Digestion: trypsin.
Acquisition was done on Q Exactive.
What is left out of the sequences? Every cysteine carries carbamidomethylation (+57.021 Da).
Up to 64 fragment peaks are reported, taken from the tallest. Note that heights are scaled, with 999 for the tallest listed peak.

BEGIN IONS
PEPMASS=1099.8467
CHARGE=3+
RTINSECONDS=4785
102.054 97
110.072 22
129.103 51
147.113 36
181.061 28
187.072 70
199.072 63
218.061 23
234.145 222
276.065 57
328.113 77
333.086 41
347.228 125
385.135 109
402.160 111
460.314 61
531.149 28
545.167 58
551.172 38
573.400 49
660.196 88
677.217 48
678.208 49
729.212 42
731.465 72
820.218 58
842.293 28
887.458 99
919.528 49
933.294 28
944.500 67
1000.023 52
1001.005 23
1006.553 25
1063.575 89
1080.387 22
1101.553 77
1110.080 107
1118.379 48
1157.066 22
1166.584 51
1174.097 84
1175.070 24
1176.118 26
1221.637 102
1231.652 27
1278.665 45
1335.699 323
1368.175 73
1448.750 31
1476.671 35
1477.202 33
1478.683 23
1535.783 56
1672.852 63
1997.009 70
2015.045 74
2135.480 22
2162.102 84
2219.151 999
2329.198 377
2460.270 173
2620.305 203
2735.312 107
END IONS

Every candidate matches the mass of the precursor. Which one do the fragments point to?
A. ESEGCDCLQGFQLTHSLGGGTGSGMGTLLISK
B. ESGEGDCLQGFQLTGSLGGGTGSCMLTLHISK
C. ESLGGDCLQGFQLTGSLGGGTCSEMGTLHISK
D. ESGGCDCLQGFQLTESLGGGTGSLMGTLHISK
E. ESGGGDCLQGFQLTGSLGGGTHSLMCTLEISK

Answer A: ESEGCDCLQGFQLTHSLGGGTGSGMGTLLISK.

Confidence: 99%
Annotation: 147.113 y1, 234.145 y2, 347.228 y3, 460.314 y4, 573.400 y5, 731.465 y7, 919.528 y9, 1006.553 y10, 1063.575 y11, 1221.637 y13, 1278.665 y14, 1335.699 y15, 1448.750 y16, 1535.783 y17, 1672.852 y18, 887.458 y19^2+, 2015.045 y21, 2162.102 y22, 2219.151 y23, 1110.080 y23^2+, 1174.097 y24^2+, 2460.270 y25, 2620.305 y26, 2735.312 y27, 1368.175 y27^2+, 678.208 b6, 129.103 y1-H2O, 1997.009 y21-H2O, 1101.553 y23-NH3^2+, 2329.198 y24-H2O, 199.072 b2-H2O, 328.113 b3-H2O, 385.135 b4-H2O, 545.167 b5-H2O, 660.196 b6-H2O, 820.218 b7-H2O, 933.294 b8-H2O, 1118.379 b10-H2O, 102.054 a1, 187.072 EG internal, 276.065 CD internal, 333.086 GCD internal, 110.072 imm H